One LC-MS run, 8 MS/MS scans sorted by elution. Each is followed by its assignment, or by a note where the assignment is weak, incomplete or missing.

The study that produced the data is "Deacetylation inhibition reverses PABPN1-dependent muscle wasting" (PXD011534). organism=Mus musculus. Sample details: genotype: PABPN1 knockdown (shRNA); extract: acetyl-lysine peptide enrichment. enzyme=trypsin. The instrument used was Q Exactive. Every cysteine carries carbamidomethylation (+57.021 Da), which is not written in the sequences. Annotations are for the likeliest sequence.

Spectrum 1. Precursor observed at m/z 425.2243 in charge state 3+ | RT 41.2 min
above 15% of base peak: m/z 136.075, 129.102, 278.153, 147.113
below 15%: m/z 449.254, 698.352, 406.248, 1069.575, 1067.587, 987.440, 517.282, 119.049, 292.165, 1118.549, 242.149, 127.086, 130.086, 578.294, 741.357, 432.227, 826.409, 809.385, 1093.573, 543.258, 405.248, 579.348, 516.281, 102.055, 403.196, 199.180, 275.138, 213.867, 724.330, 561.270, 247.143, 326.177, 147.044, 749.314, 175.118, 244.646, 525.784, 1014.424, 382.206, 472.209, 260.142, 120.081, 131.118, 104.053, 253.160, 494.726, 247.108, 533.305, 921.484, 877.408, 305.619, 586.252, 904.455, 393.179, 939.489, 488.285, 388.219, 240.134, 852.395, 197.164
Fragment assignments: imm. Y 136.075; y(1)-H2O+ 129.102; y(2)+ 278.153; y(1)+ 147.113; y(3)+ 449.254; b(2)+ 292.165; int. IQ 242.149; y(1)-NH3+ 130.086; y(4)+ 578.294; y(5)+ 741.357; y(3)-NH3+ 432.227; y(8)-NH3+ 1093.573; b(3)+ 405.248; b(4)-NH3+ 516.281; imm. E 102.055; b(2)-NH3+ 275.138; y(5)-NH3+ 724.330; y(4)-NH3+ 561.270; y(2)-H2O+ 260.142; imm. M 104.053; b(4)+ 533.305; b(3)-NH3+ 388.219; y(6)-NH3+ 852.395
Best match: YKIQYEK(carb)MK
Confidence: probable
Formula: C58H92N14O16S; Intensity explained: 59%; Bonds covered: 7 of 8; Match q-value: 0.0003; Species: Mus musculus; Observed mass: 1272.651 Da; Residues whose order the peaks leave open: Y1-K2

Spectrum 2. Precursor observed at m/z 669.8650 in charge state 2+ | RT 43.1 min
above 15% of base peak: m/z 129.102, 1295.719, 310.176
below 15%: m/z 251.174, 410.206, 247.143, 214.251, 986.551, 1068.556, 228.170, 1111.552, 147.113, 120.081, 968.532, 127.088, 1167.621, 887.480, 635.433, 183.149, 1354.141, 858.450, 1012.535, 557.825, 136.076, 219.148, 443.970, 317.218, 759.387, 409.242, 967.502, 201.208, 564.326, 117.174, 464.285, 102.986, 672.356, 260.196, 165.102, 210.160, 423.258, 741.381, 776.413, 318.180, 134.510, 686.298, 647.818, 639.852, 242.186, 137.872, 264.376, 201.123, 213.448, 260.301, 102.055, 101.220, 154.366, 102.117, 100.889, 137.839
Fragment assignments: y(1)-H2O+ 129.102; y(2)+ 310.176; y(1)+ 147.113; b(8)+ 858.450; imm. Y 136.076; b(7)+ 759.387; b(7)-H2O+ 741.381; b(2)+ 201.123
Best match: VTDDISKVK(ac)YK selected as M+1
Confidence: possible
Observed mass: 1337.715 Da (M+1 peak)

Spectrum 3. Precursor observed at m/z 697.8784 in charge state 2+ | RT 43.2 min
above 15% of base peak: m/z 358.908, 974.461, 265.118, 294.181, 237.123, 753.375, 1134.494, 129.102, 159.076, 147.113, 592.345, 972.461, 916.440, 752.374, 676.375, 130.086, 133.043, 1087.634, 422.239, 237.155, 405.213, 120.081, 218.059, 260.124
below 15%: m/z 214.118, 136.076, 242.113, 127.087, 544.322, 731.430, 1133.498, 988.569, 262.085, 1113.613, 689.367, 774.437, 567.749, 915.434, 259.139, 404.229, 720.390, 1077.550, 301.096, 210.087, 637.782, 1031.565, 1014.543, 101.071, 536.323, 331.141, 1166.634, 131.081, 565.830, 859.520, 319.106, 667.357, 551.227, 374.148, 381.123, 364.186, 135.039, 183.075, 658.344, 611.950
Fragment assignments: b(2)+ 265.118; a(2)+ 237.123; y(1)-H2O+ 129.102; y(1)+ 147.113; y(1)-NH3+ 130.086; imm. Y 136.076; y(9)-NH3+ 1113.613; prec-NH3++ 689.367; y(6)+ 774.437; b(6)+ 720.390; b(9)+ 1077.550; y(8)+ 1031.565; y(8)-NH3+ 1014.543; y(9)++ 565.830; b(3)+ 364.186; y(5)-NH3+ 658.344
Best match: TYVEKVDELK(carb)K
Confidence: probable
Formula: C62H103N15O21; Intensity explained: 25%; Bonds covered: 6 of 10; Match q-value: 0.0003; Species: Mus musculus; Observed mass: 1393.742 Da; Residues whose order the peaks leave open: T1-Y2, E4-K5, D7-L9

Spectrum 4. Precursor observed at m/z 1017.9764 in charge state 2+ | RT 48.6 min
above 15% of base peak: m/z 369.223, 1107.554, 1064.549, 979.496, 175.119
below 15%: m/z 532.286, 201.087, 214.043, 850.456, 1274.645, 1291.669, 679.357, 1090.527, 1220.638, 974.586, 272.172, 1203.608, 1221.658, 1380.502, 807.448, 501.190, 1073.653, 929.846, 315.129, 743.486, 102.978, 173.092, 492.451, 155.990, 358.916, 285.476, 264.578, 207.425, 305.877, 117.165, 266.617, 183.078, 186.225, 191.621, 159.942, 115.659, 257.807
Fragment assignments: y(3)+ 369.223; y(8)+ 1107.554; y(7)+ 979.496; y(1)+ 175.119; y(4)+ 532.286; b(2)+ 201.087; y(6)+ 850.456; y(10)-NH3+ 1274.645; y(10)+ 1291.669; y(5)+ 679.357; y(8)-NH3+ 1090.527; y(9)+ 1220.638; y(2)+ 272.172; y(9)-NH3+ 1203.608; b(5)+ 501.190; int. EAN 315.129; a(2)+ 173.092; b(2)-H2O+ 183.078
Best match: AEANDQDAIQEK(carb)FYPPR
Confidence: probable
Formula: C88H131N25O31; Intensity explained: 69%; Bonds covered: 12 of 16; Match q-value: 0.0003; Species: Mus musculus; Observed mass: 2033.938 Da; Residues whose order the peaks leave open: A1-E2, A3-D5, Q6-D7

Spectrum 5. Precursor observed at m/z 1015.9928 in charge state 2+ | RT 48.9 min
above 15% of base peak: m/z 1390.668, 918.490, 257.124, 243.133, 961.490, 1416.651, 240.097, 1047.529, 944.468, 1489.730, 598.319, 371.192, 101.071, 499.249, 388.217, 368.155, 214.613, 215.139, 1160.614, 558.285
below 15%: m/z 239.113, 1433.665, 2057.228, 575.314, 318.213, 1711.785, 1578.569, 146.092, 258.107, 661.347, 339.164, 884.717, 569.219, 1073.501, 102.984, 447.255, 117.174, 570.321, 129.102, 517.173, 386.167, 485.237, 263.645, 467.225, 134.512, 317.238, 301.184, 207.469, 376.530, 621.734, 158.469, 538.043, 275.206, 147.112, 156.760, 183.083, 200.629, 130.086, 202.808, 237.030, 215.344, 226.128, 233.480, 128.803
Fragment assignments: b(2)+ 243.133; y(8)+ 961.490; y(12)-NH3+ 1416.651; y(8)-NH3+ 944.468; b(5)+ 598.319; b(3)+ 371.192; imm. Q 101.071; b(4)+ 499.249; int. EQQ-H2O 368.155; a(2)+ 215.139; y(4)-NH3+ 558.285; y(12)+ 1433.665; y(4)+ 575.314; y(2)+ 318.213; y(9)-NH3+ 1073.501; y(3)+ 447.255; a(5)+ 570.321; y(1)-H2O+ 129.102; int. EQQ 386.167; int. EQQV 485.237; y(2)-NH3+ 301.184; y(1)+ 147.112; y(1)-NH3+ 130.086
Best match: LEQQVDDLEGSLEQEK(carb)K
Confidence: probable
Formula: C84H139N23O35; Intensity explained: 41%; Bonds covered: 9 of 16; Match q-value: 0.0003; Observed mass: 2029.971 Da; Residues whose order the peaks leave open: L1-E2, D6-E9, G10-E13

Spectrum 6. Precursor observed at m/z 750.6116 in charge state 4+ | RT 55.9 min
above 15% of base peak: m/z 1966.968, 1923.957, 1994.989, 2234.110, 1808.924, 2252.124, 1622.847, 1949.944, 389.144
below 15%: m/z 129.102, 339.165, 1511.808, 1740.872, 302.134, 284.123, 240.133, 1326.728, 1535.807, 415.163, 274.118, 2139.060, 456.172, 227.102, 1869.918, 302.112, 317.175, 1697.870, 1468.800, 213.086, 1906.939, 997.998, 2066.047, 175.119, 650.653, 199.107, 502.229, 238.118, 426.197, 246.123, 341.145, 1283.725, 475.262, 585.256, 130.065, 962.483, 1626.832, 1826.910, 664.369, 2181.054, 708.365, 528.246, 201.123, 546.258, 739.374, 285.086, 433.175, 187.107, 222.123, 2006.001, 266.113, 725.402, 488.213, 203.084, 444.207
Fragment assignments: y(17)+ 1966.968; y(17)-NH3+ 1949.944; int. SWD 389.144; y(13)+ 1511.808; y(15)+ 1740.872; b(3)+ 302.134; b(3)-H2O+ 284.123; y(10)+ 1326.728; b(4)-H2O+ 415.163; int. PEND 456.172; y(16)+ 1869.918; b(2)-H2O+ 213.086; y(18)+ 2066.047; y(1)+ 175.119; int. LSWD 502.229; int. PEN 341.145; y(3)+ 475.262; y(14)+ 1626.832; y(19)+ 2181.054; b(5)-H2O+ 528.246; b(5)+ 546.258; b(4)+ 433.175; y(5)+ 725.402; int. SWDV 488.213
Best match: ETAMLSWDVPENDGGAPVKNYHIEK(carb)R
Confidence: probable
Formula: C130H199N37O43S; Intensity explained: 37%; Bonds covered: 14 of 25; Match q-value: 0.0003; Species: Mus musculus; Observed mass: 2998.417 Da; Residues whose order the peaks leave open: E1-A3, S6-W7, G14-A16, P17-Y21, H22-I23, E24-K25

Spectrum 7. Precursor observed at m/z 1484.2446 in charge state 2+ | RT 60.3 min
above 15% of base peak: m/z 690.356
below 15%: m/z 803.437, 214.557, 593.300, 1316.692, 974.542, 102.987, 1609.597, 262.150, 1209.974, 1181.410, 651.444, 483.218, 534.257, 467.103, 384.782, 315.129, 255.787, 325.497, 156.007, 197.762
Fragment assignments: y(6)+ 690.356; y(7)+ 803.437; y(5)+ 593.300; y(2)+ 262.150; b(5)-H2O+ 483.218; b(3)+ 315.129
Best match: AENSVGEVSSSTFLTVQEQK(ac)LPPSFSR selected as M+1
Confidence: possible
Observed mass: 2966.475 Da (M+1 peak)

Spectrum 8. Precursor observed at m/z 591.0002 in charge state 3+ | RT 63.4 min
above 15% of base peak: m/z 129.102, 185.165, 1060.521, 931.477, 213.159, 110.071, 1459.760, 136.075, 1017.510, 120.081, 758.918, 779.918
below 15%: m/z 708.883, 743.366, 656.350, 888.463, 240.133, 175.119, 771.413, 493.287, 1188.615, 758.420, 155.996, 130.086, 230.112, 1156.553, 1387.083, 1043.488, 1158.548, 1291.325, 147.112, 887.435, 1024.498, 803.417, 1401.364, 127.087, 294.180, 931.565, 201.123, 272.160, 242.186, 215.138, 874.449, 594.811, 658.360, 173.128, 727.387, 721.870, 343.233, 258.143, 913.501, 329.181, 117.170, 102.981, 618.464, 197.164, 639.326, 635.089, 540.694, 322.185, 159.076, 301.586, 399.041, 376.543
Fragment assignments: a(2)+ 185.165; y(8)+ 1060.521; y(7)+ 931.477; b(2)+ 213.159; y(12)+ 1459.760; imm. Y 136.075; imm. F 120.081; y(13)++ 779.918; y(4)+ 656.350; int. KE-H2O 240.133; y(1)+ 175.119; y(13)-NH3++ 771.413; y(3)+ 493.287; y(9)+ 1188.615; y(8)-NH3+ 1043.488; y(5)+ 803.417; int. VT 201.123; int. TGL 272.160; int. LK 242.186; y(6)+ 874.449; y(9)++ 594.811; int. VT-CO 173.128; y(12)-NH3++ 721.870; int. KE 258.143; y(4)-NH3+ 639.326; y(2)+ 322.185; int. TG 159.076
Best match: LVVTGLKEGAFYK(carb)FR
Confidence: probable
Formula: C84H131N21O21; Intensity explained: 53%; Bonds covered: 11 of 14; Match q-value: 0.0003; Species: Mus musculus; Observed mass: 1769.979 Da; Residues whose order the peaks leave open: L1-V2, T4-L6